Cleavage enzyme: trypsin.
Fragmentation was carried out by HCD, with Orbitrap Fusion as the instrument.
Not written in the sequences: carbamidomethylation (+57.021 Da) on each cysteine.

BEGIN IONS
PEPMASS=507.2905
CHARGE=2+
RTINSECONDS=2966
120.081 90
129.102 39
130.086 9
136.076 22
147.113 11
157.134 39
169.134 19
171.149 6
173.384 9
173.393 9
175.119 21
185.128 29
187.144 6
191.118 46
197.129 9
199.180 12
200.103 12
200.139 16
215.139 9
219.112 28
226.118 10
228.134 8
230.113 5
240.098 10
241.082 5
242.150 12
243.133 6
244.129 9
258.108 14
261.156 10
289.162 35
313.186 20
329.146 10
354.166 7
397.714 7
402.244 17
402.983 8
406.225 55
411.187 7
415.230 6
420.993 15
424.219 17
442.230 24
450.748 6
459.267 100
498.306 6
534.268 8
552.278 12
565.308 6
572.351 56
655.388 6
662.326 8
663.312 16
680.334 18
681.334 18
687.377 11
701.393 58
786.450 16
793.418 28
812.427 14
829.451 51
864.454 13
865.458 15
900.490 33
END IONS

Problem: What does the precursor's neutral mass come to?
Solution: 1012.566 Da = 2 × (m/z − 1.00728).

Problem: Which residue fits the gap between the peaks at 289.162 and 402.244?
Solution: Taking the difference yields 113.082, in agreement with leucine or isoleucine (L/I), residue mass 113.084.

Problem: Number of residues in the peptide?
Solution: A total of 10 residues.

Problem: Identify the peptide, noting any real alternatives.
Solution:
1. IAQEIGLGGR, confident, 99%

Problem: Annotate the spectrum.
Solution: [(175.119, "y1"), (289.162, "y3"), (402.244, "y4"), (459.267, "y5"), (572.351, "y6"), (701.393, "y7"), (829.451, "y8"), (415.230, "y8 2+"), (900.490, "y9"), (450.748, "y9 2+"), (185.128, "b2"), (313.186, "b3"), (442.230, "b4"), (812.427, "y8-NH3"), (406.225, "y8-H2O 2+"), (424.219, "b4-H2O"), (157.134, "a2"), (200.103, "internal AQ"), (215.139, "internal EI-CO"), (228.134, "internal GLG"), (230.113, "internal QE-CO"), (240.098, "internal QE-H2O"), (243.133, "internal EI"), (258.108, "internal QE"), (329.146, "internal AQE")]

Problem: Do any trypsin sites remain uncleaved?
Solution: None.